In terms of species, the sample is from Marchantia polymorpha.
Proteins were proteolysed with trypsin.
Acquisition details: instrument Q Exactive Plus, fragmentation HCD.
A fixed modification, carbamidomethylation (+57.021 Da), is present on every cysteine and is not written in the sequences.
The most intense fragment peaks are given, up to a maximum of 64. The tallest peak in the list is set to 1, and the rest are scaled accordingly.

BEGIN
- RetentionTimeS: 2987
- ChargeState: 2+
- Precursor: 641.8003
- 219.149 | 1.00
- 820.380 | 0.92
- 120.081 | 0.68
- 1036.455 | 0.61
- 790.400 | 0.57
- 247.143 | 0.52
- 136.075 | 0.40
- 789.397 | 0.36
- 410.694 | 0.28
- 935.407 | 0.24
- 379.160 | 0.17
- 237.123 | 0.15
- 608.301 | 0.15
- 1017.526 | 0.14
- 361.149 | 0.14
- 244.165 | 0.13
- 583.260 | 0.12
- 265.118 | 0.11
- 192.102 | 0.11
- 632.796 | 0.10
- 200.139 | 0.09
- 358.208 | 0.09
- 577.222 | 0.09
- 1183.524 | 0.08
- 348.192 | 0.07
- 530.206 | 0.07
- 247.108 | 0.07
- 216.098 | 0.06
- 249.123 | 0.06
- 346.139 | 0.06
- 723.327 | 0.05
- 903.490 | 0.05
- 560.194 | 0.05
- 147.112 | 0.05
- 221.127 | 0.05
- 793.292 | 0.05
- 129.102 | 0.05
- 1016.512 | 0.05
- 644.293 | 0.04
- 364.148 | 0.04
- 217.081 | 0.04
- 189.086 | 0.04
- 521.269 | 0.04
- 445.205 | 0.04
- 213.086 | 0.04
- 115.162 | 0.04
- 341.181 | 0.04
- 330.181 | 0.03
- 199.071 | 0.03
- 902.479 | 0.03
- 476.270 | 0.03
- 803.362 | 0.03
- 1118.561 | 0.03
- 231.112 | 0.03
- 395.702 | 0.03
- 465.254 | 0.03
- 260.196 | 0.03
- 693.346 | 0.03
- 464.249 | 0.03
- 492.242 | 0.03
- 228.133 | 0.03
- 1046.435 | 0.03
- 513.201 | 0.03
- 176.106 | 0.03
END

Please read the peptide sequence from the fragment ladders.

With m/z 641.8003 and charge 2+, the precursor has a neutral mass of 1281.586 Da.

Series: y; read from: C-terminus; start: water plus a proton (19.018):
y1 147.112: +128.094 = K
y2 244.165: +97.053 = P
y3 358.208: +114.043 = N
y4 521.269: +163.061 = Y
y5 608.301: +87.032 = S
y6 723.327: +115.026 = D
y7 820.380: +97.053 = P
y8 935.407: +115.027 = D
y9 1036.455: +101.048 = T
y10 1183.524: +147.069 = F
Gap between the last y ion and the whole peptide (MH+): 99.07 = V

b ladder as read from the N-terminus, with a proton (1.007) as the base:
b2 247.143: +246.136 = a mass that would fit F + V
b3 348.192: +101.049 = T

Answer: the peptide is VFTDPDSYNPK, with calculated mass 1281.588 Da.

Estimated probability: 99%
Peak labels: Imm-F at 120.08 | y1-H2O at 129.10 | Imm-Y at 136.08 | y1 at 147.11 | internal TD-CO at 189.09 | internal TD-H2O at 199.07 | internal DP at 213.09 | internal TD at 217.08 | a2 at 219.15 | internal FT-CO at 221.13 | internal FT-H2O at 231.11 | y2 at 244.17 | b2 at 247.14 | internal FT at 249.12 | b3-H2O at 330.18 | y3-NH3 at 341.18 | internal FTD-H2O at 346.14 | b3 at 348.19 | y3 at 358.21 | internal FTD at 364.15 | y7++ at 410.69 | b4-H2O at 445.21 | y4 at 521.27 | internal PDSYN at 577.22 | y10-H2O++ at 583.26 | y5 at 608.30 | precursor-H2O++ at 632.80 | y6 at 723.33 | y7 at 820.38 | y8 at 935.41 | y9 at 1036.46 | y10 at 1183.52
Probably co-isolated: YTNLPSESEIK/2 at m/z 640.82, with y2 at 260.20 | b2 at 265.12 | b3 at 379.16 | y4 at 476.27 | b4 at 492.24 | y7 at 789.40 | y8 at 902.48